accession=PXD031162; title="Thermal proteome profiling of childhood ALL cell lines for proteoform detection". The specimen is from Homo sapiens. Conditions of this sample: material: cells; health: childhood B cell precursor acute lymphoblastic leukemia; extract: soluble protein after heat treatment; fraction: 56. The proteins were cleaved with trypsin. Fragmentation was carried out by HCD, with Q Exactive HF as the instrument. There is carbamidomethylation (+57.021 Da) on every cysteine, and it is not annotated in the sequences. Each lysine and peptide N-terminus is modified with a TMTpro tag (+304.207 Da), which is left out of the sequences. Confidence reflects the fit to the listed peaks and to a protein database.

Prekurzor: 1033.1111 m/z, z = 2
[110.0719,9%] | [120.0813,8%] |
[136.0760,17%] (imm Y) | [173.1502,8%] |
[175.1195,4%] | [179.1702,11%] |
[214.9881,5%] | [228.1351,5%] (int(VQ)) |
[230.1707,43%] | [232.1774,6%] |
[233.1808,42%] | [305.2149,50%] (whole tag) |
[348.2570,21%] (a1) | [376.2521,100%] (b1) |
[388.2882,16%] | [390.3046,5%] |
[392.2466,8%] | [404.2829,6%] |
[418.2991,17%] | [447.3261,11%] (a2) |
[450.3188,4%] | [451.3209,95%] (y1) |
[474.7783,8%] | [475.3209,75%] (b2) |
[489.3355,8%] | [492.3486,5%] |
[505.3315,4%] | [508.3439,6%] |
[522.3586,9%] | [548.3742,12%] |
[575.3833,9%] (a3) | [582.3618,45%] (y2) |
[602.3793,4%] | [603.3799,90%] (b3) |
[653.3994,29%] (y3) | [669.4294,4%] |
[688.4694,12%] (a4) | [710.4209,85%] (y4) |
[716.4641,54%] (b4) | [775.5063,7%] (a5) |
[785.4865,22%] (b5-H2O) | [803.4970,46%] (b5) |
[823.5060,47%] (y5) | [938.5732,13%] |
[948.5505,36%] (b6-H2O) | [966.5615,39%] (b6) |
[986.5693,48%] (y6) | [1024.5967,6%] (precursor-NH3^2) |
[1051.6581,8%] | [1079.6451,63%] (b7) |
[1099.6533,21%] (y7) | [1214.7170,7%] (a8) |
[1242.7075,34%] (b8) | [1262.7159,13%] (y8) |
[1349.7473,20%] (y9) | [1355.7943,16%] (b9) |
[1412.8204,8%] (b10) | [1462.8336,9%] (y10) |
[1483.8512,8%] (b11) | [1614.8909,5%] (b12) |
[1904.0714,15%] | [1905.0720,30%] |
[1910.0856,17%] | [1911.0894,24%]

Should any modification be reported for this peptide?
No modifications to list.

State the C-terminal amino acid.
Lysine, i.e. K.

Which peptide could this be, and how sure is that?
AVQLSYLYLGAMK
Reliability: 99%

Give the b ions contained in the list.
b1, b2, b3, b4, b5, b6, b7, b8, b9, b10, b11 and b12.

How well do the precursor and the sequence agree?
Against the calculated m/z of 1033.1042, the error is +6.7 ppm.